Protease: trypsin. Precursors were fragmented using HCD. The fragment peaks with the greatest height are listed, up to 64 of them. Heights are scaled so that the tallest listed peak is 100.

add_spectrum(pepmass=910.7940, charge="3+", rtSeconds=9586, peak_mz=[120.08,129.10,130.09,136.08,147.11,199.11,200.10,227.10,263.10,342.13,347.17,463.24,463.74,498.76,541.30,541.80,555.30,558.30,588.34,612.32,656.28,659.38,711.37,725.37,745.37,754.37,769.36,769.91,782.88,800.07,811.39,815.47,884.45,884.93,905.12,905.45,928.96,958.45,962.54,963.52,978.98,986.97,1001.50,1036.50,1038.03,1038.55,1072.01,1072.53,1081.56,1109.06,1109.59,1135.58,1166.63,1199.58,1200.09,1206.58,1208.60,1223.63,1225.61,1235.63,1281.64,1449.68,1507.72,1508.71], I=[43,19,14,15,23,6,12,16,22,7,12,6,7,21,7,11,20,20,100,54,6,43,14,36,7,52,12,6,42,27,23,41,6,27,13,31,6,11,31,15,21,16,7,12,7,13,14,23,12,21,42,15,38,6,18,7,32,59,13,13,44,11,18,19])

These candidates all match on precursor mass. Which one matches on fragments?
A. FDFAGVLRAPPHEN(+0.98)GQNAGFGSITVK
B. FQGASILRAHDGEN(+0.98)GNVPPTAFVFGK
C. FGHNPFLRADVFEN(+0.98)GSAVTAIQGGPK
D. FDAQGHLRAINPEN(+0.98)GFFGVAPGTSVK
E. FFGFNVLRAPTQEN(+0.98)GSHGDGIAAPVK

D (FDAQGHLRAINPEN(+0.98)GFFGVAPGTSVK). Ion matches (b and y): 2 for A, 3 for B, 1 for C, 28 for D and 3 for E.

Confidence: high
Assigned peaks: 147.11 (y1) | 588.34 (y6) | 659.38 (y7) | 815.47 (y9) | 962.54 (y10) | 1166.63 (y12) | 1281.64 (y13) | 1507.72 (y15) | 754.37 (y15(2+)) | 1038.03 (y20(2+)) | 263.10 (b2) | 656.28 (b6) | 769.36 (b7) | 463.24 (b8(2+)) | 498.76 (b9(2+)) | 1109.59 (b10) | 555.30 (b10(2+)) | 1223.63 (b11) | 612.32 (b11(2+)) | 725.37 (b13(2+)) | 782.88 (b14(2+)) | 811.39 (b15(2+)) | 884.93 (b16(2+)) | 958.45 (b17(2+)) | 986.97 (b18(2+)) | 1036.50 (b19(2+)) | 1072.01 (b20(2+)) | 1199.58 (b23(2+)) | 129.10 (y1-H2O) | 130.09 (y1-NH3) | 745.37 (y15-H2O(2+)) | 1225.61 (y24-H2O(2+)) | 1206.58 (b11-NH3) | 905.12 (precursor-NH3(3+)) | 199.11 (int. PE-CO) | 200.10 (int. AQ) | 227.10 (int. PE) | 342.13 (int. PEN(+0.98)) | 120.08 (immonium F) | 463.74 (b8(2+) iso1) | 905.45 (precursor-NH3(3+) iso1) | 1508.71 (y15 iso1)